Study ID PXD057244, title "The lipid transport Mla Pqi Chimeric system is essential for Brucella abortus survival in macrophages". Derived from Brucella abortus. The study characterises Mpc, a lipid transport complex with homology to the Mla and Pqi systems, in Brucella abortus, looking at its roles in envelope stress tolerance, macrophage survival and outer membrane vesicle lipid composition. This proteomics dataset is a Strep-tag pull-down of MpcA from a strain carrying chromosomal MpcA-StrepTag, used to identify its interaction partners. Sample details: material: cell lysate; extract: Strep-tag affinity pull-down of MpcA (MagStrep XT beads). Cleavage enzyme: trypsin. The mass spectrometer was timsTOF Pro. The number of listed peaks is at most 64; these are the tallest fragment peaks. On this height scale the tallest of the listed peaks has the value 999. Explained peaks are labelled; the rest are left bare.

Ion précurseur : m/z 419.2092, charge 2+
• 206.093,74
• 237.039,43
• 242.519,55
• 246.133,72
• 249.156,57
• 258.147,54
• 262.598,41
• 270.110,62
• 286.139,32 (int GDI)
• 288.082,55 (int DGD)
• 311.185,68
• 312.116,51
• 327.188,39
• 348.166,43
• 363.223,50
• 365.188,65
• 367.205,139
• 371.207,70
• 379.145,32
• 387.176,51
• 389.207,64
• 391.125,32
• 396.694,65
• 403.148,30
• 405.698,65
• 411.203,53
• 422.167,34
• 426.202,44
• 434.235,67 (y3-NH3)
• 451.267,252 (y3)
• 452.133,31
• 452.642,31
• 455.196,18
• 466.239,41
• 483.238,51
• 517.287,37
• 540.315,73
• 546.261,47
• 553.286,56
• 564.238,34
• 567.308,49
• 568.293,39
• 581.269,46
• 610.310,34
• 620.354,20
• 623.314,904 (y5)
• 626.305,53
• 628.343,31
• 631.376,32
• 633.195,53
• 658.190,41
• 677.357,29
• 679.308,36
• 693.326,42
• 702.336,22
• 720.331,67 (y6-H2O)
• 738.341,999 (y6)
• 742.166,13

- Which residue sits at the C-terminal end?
  Arginine, written R.

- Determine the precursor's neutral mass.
  836.404 Da; that is (m/z − 1.00728) times 2.

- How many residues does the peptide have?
  7 amino acid residues.

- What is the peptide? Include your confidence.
  #1 VDGDIYR 85%

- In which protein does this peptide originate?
  Phosphoglucosamine mutase (glmM, Q57BJ0), residues 153 to 159.